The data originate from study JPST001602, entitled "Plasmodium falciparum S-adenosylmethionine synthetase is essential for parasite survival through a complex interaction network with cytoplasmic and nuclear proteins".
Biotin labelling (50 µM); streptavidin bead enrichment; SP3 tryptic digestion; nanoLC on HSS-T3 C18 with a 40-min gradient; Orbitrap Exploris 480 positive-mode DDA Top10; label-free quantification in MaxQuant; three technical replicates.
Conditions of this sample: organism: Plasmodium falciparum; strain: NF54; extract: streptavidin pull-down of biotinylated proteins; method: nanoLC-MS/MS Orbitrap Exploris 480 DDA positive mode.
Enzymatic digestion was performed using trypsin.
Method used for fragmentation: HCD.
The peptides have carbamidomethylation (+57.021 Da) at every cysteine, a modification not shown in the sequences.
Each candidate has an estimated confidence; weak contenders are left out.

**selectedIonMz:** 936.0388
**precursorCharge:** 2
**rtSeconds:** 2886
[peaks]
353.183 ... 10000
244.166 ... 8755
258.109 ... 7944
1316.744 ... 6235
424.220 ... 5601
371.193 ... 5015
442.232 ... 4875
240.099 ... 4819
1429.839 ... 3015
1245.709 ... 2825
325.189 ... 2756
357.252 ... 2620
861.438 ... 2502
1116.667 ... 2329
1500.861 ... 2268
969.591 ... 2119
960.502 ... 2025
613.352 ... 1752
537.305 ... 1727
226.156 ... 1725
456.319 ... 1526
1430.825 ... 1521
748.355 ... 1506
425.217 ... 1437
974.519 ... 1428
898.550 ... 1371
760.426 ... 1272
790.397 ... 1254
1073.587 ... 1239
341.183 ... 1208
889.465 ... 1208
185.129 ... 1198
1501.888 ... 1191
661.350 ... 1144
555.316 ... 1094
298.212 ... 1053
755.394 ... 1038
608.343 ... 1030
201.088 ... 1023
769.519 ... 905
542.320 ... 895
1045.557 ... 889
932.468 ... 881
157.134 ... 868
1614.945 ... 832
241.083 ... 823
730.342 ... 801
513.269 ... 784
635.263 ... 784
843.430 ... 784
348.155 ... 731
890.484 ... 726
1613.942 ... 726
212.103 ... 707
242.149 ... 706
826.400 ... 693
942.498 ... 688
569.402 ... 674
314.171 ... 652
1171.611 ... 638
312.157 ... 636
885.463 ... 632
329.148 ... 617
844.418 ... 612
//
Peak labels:
244.166 → y2
357.252 → y3
456.319 → y4
569.402 → y5
769.519 → y7
898.550 → y8
969.591 → y9
1116.667 → y10
1245.709 → y11
1316.744 → y12
1429.839 → y13
1500.861 → y14
1613.942 → y15
258.109 → b2
371.193 → b3
442.232 → b4
555.316 → b5
755.394 → b7
226.156 → y2-H2O
240.099 → b2-H2O
241.083 → b2-NH3
353.183 → b3-H2O
424.220 → b4-H2O
537.305 → b5-H2O
608.343 → b6-H2O
157.134 → internal-LA-CO
185.129 → internal-LA
201.088 → internal-AE
242.149 → internal-QL
298.212 → internal-LAI
314.171 → internal-IAE
348.155 → internal-AEF
1614.945 → y15 isotope
Match: EQLAIAEFAESLLVIPK
Confidence: high, 90%
Modifications: none
Mass error: +9.6 ppm
Bonds covered: 13 of 16
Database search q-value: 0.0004
Precursor neutral mass: 1870.063 Da
Order not fixed by the main ion series: E1-Q2, S11-L12, P16-K17